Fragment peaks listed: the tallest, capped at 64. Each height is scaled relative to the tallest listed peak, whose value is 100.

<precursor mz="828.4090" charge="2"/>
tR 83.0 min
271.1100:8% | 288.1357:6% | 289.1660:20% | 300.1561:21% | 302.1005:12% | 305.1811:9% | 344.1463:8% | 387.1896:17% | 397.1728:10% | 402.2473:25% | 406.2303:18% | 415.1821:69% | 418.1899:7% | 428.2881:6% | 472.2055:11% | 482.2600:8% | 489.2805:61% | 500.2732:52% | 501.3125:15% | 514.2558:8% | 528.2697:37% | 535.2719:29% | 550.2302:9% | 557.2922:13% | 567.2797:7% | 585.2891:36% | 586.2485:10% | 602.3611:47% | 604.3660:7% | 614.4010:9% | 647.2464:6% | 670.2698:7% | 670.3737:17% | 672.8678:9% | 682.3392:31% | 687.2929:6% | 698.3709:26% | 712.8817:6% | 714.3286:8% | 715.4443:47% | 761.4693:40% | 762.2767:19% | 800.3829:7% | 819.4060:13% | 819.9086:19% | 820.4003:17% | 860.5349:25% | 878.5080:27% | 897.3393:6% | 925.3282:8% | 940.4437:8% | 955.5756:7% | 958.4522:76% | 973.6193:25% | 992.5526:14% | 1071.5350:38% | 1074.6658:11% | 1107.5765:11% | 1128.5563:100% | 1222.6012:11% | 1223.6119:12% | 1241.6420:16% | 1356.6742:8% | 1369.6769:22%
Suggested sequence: LADDLGLEFFETSAK
Confidence: almost certain, 99%
Mods: none; Elemental formula: C75H114N16O26; Monoisotopic mass: 1654.8090 Da; Bonds covered: 9 of 14; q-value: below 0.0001; Protein match: Ras-related protein Rab-3 (EDS130_LOCUS4452, A0A813SCE5); Position in protein: 152-166; Observed mass: 1654.803 Da; Residues whose order the peaks leave open: L1-D3, E8-F9, S13-K15
Matched peaks: 300.1561 -> b3 | 302.1005 -> int ADD | 305.1811 -> y3 | 344.1463 -> int DDL | 387.1896 -> a4 | 397.1728 -> b4-H2O | 406.2303 -> y4 | 415.1821 -> b4 | 500.2732 -> a5 | 528.2697 -> b5 | 535.2719 -> y5 | 557.2922 -> a6 | 567.2797 -> b6-H2O | 585.2891 -> b6 | 670.3737 -> a7 | 682.3392 -> y6 | 698.3709 -> b7 | 819.4060 -> parent-H2O^2 | 819.9086 -> parent-H2O^2 isotope | 940.4437 -> y8-H2O | 958.4522 -> y8 | 1071.5350 -> y9 | 1128.5563 -> y10 | 1241.6420 -> y11 | 1356.6742 -> y12

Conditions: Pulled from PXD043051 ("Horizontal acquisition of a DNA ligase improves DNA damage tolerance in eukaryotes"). Organism: Adineta vaga. Digestion was done with trypsin. The experiment used timsTOF Pro as its mass spectrometer.